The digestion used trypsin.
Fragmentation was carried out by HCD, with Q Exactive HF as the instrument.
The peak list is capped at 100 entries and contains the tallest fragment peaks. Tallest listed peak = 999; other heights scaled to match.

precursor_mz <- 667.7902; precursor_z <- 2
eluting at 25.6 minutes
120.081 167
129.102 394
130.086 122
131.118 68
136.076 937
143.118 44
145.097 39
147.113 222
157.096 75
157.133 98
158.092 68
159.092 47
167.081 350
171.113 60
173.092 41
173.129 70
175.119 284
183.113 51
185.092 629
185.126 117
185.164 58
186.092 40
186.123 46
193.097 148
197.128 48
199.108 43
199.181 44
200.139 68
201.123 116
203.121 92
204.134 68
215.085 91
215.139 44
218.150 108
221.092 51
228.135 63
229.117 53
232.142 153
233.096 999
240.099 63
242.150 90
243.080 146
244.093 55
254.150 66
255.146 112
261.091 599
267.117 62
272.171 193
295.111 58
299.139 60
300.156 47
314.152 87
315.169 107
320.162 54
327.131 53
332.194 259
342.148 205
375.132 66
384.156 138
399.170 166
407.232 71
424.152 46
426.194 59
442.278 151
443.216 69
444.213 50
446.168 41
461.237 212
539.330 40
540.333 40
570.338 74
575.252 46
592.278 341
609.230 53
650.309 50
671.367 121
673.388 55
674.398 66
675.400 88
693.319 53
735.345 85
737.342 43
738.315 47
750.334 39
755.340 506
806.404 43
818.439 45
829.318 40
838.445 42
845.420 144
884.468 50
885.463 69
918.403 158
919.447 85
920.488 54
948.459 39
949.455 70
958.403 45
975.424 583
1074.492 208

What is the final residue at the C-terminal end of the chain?
Lysine (K).

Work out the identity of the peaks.
129.102 [y1-H2O+], 130.086 [y1-NH3+], 136.076 [Imm-Y], 147.113 [y1+], 157.096 [VG internal], 193.097 [GY-CO internal], 200.139 [y2-H2O+], 201.123 [y2-NH3+], 218.150 [y2+], 221.092 [GY internal], 233.096 [a2+], 243.080 [b2-H2O+], 244.093 [EN internal], 261.091 [b2+], 267.117 [YM-CO internal], 295.111 [YM internal], 315.169 [y3-NH3+], 320.162 [VGY internal], 332.194 [y3+], 342.148 [b3-H2O+], 375.132 [MEN internal], 384.156 [GYY internal], 399.170 [b4-H2O+], 424.152 [YME internal], 444.213 [y4-NH3+], 446.168 [MENA internal], 461.237 [y4+], 575.252 [y5-NH3+], 592.278 [y5+], 738.315 [y6-NH3+], 755.340 [y6+], 918.403 [y7+], 958.403 [y8-NH3+], 975.424 [y8+], 1074.492 [y9+]

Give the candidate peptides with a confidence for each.
EMVGYYMENAK (0.99)

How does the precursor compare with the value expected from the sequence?
From the calculated m/z, 667.7914, an error of -1.8 ppm follows.